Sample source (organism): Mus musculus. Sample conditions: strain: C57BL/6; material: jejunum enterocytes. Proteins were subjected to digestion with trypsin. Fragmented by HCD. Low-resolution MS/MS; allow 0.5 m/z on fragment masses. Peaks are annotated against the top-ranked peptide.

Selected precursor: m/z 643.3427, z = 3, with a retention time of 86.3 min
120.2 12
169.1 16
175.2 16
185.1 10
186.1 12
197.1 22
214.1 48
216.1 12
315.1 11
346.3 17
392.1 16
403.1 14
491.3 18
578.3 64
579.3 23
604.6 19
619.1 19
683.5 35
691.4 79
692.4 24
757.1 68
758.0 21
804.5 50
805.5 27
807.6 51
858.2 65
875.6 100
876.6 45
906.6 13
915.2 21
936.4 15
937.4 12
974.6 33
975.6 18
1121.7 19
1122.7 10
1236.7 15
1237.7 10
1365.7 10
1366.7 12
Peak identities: y1+ at 175.2, y4+ at 491.3, y5+ at 578.3, y6+ at 691.4, y6++ at 346.3, y7+ at 804.5, y7++ at 403.1, y8+ at 875.6, y9+ at 974.6, y10+ at 1121.7, y11+ at 1236.7, y11++ at 619.1, y12+ at 1365.7, y12++ at 683.5, y13++ at 757.1, y14++ at 807.6, y15++ at 858.2, y16++ at 915.2, b2+ at 214.1, b3+ at 315.1, b2-NH3+ at 197.1, b8-H2O+ at 936.4, a2+ at 186.1, Imm-F at 120.2, y5+ 13C at 579.3, y7+ 13C at 805.5, y8+ 13C at 876.6, y9+ 13C at 975.6, y10+ 13C at 1122.7
Sequences that fit:
* VNTTFEDFVAIISSTKR: 99%
Molecular formula: C86H138N22O28
Theoretical neutral mass: 1927.0051 Da
Precursor error: +0.6 ppm
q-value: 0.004
Protein match: Pre-mRNA-processing factor 40 homolog A (Prpf40a, Q9R1C7)
Species: Mus musculus
Neutral mass: 1927.006 Da
Specificity: one end was not made by the enzyme